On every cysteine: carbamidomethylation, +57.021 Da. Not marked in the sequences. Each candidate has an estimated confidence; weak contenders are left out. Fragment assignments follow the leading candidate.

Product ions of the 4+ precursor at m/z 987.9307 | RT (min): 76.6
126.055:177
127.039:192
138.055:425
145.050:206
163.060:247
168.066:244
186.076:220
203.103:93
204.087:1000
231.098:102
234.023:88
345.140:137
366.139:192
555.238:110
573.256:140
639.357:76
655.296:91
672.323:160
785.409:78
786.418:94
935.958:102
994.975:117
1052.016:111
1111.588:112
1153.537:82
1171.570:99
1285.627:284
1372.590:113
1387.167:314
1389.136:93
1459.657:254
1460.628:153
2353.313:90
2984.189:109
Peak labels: 138.055 -> oxonium HexNAc fragment; 168.066 -> oxonium HexNAc-2H2O; 186.076 -> oxonium HexNAc-H2O; 203.103 -> a2; 204.087 -> oxonium HexNAc; 231.098 -> b2; 345.140 -> b3; 366.139 -> oxonium HexHexNAc; 555.238 -> b5-H2O; 573.256 -> b5; 639.357 -> y5; 655.296 -> b6-NH3; 672.323 -> b6; 785.409 -> b7; 1111.588 -> b10; 1285.627 -> Y0²⁺; 1372.590 -> y11; 1387.167 -> Y1²⁺; 1459.657 -> y12
Suggested sequence: TENLDVIVN[+1378.4757]ISDTESWDQHVQK
Posterior probability: 0.90
Modified residues: an N-glycan of composition HexNAc2Hex6 on N9
Chemical formula: C162H258N32O81
Intensity explained: 68%
Source protein: Sodium/potassium-transporting ATPase subunit beta-2 (Atp1b2, P13638)
Species: Rattus norvegicus
Measured neutral mass: 3947.694 Da

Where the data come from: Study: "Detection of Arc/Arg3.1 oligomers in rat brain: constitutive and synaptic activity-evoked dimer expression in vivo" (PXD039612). Sample source (organism): Rattus norvegicus. Proteolysis: trypsin. How were the spectra acquired? On Orbitrap Exploris 480, using HCD.